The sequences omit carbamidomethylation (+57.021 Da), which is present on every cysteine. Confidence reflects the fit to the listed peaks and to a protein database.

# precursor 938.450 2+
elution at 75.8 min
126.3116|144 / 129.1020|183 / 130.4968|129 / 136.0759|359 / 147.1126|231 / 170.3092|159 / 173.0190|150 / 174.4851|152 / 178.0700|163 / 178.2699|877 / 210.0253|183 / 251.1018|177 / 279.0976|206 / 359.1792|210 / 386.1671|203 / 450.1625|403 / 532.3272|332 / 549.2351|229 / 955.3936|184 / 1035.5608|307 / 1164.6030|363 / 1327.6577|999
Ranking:
1. YDGNVYENLFEWAKK, 99%
Calculated monoisotopic mass: 1874.8839 Da
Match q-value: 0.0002
Order not shown by the fragments: Y1-D2, G3-N4, N8-E11, W12-K14
Peak identities:
y1-H2O	129.1020
Imm-Y	136.0759
y1	147.1126
a2	251.1018
b2	279.0976
DGNV internal	386.1671
b4	450.1625
y4	532.3272
b5	549.2351
y8	1035.5608
y9	1164.6030
y10	1327.6577

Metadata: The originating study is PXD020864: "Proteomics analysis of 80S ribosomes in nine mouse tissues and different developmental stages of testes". Taxon: Mus musculus. 80S monosomes isolated; proteins extracted in urea buffer, trypsin digested, desalted on tC18 Sep-Pak; nanoLC (Easy-nLC 1200, PepMap C18 trap and 25 cm analytical column) coupled to Orbitrap Fusion Lumos. Experimental condition: material: kidney; time: adult; extract: 80S ribosome (monosome) proteins. Digest: trypsin. The instrument was Orbitrap Fusion Lumos, and the fragmentation method was HCD.